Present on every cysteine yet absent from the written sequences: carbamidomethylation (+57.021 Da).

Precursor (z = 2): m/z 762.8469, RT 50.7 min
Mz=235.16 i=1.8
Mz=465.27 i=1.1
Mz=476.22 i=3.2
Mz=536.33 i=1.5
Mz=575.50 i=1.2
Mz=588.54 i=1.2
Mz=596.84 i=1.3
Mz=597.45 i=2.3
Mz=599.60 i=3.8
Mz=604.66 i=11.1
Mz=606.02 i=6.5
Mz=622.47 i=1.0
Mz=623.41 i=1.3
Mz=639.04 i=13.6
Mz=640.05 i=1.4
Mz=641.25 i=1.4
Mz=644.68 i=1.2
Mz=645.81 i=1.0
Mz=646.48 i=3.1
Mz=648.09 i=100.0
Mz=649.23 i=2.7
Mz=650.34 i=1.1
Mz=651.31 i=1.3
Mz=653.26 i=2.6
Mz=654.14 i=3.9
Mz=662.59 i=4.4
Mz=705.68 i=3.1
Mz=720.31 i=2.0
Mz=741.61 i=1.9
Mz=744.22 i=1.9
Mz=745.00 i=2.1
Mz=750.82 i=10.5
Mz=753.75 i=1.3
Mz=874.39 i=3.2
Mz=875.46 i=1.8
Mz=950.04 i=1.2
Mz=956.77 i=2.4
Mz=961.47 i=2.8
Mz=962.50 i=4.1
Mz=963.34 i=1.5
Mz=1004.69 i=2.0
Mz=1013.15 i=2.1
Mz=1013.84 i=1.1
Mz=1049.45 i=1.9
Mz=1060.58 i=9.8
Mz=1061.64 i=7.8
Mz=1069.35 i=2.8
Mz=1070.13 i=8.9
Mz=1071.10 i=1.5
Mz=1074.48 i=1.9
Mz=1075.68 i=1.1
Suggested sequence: DDPHWDIAVWDR
Reliability: 99%
Runners-up: none
PTMs: none
Elemental formula: C69H93N19O21
Precursor error: -0.1 ppm
Intensity explained: 58%
Bond coverage: 7 of 11
Measured neutral mass: 1523.679 Da
Labelled peaks: {"476.22": "y3", "599.60": "y9^2", "639.04": "y10-H2O^2", "646.48": "y5", "648.09": "y10^2", "705.68": "y11^2", "874.39": "y7", "875.46": "y7+i", "1060.58": "y8", "1061.64": "y8+i"}

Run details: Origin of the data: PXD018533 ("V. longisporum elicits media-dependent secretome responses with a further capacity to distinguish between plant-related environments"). The biological source of the sample is Verticillium longisporum. The study compares the secreted proteins (exoproteome) of the vascular plant pathogen Verticillium longisporum grown in different media, including non-plant media, pectin-rich simulated xylem medium and xylem sap extracted from Brassica napus. Pre-grown mycelium was shifted into each medium for four days, and supernatant proteins were analysed by gel-based label-free LC-MS/MS. Sample details: strain: Vl43; material: culture supernatant (exoproteome); medium: simulated xylem medium; time: 4 days in test medium after 4 days pre-culture. Cleaved with trypsin. Spectra were recorded on LTQ Orbitrap Velos using CID fragmentation. Low-resolution MS/MS; allow 0.5 m/z on fragment masses.